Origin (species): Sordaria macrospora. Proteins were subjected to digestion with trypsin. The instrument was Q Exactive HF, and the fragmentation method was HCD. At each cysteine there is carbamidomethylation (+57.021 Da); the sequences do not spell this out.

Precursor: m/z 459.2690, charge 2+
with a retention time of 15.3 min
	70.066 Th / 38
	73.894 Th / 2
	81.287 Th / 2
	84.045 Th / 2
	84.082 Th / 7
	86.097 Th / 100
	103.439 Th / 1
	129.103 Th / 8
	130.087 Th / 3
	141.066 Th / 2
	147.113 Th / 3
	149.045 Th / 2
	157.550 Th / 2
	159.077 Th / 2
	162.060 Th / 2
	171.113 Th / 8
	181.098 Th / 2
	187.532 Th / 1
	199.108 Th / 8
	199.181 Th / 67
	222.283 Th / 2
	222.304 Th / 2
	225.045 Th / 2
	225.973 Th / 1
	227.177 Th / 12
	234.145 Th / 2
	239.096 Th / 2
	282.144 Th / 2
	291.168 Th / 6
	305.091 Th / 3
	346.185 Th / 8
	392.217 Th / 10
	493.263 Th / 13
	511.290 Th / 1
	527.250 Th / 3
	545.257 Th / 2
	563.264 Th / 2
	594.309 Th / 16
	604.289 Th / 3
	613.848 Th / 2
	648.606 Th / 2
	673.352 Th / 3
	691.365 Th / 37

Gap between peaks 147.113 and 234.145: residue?
The interval measures 87.032 and matches serine (S), residue mass 87.032.

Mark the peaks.
y1 +K 147.11 | y2 +S 234.15 | y3 +G 291.17 | y4 +T 392.22 | y5 +T 493.26 | y6 +T 594.31 | y7 +P 691.37 | y7²⁺ 346.19 | b2 +II 227.18 | y1-H2O 129.10 | y1-NH3 130.09 | y7-H2O 673.35 | a2 199.18 | int TG-H2O 141.07 | int TG 159.08 | int PT-CO 171.11 | int PT-H2O 181.10 | int PT 199.11 | int PTTTGS 545.26 | Imm-P 70.07 | Imm-K-NH3 84.08 | Imm-L/I 86.10

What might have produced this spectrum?
IIPTTTGSK - near certain

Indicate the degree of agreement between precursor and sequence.
The error is +0.5 ppm relative to the theoretical m/z of 459.2687.